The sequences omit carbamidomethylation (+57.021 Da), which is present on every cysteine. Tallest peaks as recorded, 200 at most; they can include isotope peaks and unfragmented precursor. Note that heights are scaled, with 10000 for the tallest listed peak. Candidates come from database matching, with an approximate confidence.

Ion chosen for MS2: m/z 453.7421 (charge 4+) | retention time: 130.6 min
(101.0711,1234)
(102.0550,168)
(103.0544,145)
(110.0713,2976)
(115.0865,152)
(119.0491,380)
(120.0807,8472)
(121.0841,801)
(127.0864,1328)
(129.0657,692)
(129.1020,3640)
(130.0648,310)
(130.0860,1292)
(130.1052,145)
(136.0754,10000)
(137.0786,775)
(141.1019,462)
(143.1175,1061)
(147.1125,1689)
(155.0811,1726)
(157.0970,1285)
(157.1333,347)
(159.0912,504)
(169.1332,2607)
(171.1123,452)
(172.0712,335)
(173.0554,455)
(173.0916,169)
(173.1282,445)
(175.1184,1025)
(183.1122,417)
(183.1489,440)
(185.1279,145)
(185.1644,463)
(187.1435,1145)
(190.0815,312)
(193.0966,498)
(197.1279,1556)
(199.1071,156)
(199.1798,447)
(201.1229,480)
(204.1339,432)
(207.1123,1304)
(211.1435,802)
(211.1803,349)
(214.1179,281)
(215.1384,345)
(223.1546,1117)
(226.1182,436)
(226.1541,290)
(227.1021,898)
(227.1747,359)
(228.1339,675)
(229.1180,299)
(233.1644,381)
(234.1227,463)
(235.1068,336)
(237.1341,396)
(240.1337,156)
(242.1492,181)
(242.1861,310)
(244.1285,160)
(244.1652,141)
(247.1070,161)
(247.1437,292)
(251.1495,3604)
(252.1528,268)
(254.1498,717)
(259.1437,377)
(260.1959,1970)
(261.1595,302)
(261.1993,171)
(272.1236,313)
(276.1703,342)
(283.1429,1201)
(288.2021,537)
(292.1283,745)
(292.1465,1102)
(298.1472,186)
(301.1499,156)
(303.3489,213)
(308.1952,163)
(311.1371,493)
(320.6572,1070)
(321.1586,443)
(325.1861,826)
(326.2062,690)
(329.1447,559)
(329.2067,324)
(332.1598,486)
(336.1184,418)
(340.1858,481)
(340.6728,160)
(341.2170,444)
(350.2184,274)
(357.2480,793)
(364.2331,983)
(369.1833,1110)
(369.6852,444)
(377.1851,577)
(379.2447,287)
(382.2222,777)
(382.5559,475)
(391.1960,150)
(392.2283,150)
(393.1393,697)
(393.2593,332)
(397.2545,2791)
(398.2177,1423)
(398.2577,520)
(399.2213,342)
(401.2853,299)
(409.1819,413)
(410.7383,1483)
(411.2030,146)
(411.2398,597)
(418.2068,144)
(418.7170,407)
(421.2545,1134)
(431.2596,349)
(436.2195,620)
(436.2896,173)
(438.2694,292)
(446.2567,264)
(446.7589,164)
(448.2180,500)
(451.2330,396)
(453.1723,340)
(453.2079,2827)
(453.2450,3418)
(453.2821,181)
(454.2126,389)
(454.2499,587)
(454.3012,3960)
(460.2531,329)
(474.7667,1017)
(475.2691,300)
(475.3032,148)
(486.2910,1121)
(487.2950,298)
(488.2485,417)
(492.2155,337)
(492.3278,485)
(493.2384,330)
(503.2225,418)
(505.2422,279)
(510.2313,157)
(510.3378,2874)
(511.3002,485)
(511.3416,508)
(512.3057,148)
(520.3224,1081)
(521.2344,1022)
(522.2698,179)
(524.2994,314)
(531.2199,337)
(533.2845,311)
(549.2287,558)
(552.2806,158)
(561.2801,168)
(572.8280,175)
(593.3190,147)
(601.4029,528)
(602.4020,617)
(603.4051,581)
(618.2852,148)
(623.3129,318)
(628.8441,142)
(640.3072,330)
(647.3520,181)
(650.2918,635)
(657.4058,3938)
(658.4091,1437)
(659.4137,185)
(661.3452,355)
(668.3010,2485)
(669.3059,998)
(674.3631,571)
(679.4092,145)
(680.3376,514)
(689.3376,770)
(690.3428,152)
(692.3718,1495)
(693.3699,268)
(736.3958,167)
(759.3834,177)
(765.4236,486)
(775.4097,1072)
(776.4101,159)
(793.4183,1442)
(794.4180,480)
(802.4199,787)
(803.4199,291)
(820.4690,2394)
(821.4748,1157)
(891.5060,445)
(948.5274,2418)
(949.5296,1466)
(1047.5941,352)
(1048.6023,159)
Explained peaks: y1 +K (147.11), y2 +L (260.20), y3 +H (397.25), y4 +L (510.34), y5 +F (657.41), y5^2+ (329.21), y6 +Y (820.47), y6^2+ (410.74), y7 +A (891.51), y7^2+ (446.26), y8 +G (948.53), y8^2+ (474.77), y9 +V (1047.59), y9^2+ (524.30), y10^2+ +P (572.83), y10^3+ (382.22), b2 +FK (276.17), b3 +D (391.20), b4 +G (448.22), b6 +YG (668.30), y1-H2O (129.10), y1-NH3 (130.09), y2-H2O (242.19), y3-H2O (379.24), y4-H2O (492.33), y12-NH3^2+ (674.36), b2-NH3 (259.14), b6-H2O (650.29), a6 (640.31), internal-GA-CO (101.07), internal-GP-CO (127.09), internal-GA (129.07), internal-GP (155.08), internal-VG (157.10), internal-PV-CO (169.13), internal-DG (173.06), internal-PV (197.13), internal-AY-CO (207.11), internal-LH-CO (223.15), internal-VGA (228.13), internal-FL-CO (233.16), internal-AY (235.11), internal-KD (244.13), internal-LH (251.15), internal-GPV (254.15), internal-FL (261.16), internal-YF-CO (283.14), internal-GAY (292.13), internal-KDG (301.15), internal-YF (311.14), internal-PVGA (325.19), internal-DGY (336.12), internal-LHL (364.23), internal-DGYG (393.14), internal-FLH (398.22), internal-PVGAY (488.25), internal-FLHL (511.30), internal-YFLH (561.28), imm H (110.07), imm F (120.08), imm Y (136.08), imm F iso1 (121.08), y1-H2O iso1 (130.11), imm Y iso1 (137.08), internal-LH iso1 (252.15), y2 iso1 (261.20), y10^3+ iso1 (382.56), y3 iso1 (398.26), internal-FLH iso1 (399.22), y6^2+ iso1 (411.24), y7^2+ iso1 (446.76), y8^2+ iso1 (475.27), y4 iso1 (511.34), internal-FLHL iso1 (512.31), y5 iso1 (658.41), y5 iso2 (659.41), b6 iso1 (669.31), y6 iso1 (821.47), y8 iso1 (949.53), y9 iso1 (1048.60)
Ranked matches:
1) FKDGYGPVGAYFLHLK (0.99)
Chemical formula: C89H126N20O21
Monoisotopic mass: 1810.9406 Da
Bonds covered: 13 of 15
Precursor neutral mass: 1810.939 Da
Order not shown by the fragments: F1-K2, Y5-G6

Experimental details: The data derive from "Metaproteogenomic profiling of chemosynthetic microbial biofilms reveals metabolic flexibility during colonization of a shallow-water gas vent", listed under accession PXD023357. Sample details: organism: microbial mat metagenome (Epsilon- and Gammaproteobacteria); material: filamentous microbial biofilm; setting: shallow-water marine gas vent, about 3 m depth; extract: total protein, Laemmli buffer and urea, in-gel trypsin digest; method: label-free nanoLC-MS/MS, C18, Q Exactive HF, data-dependent acquisition. Digestion enzyme: trypsin.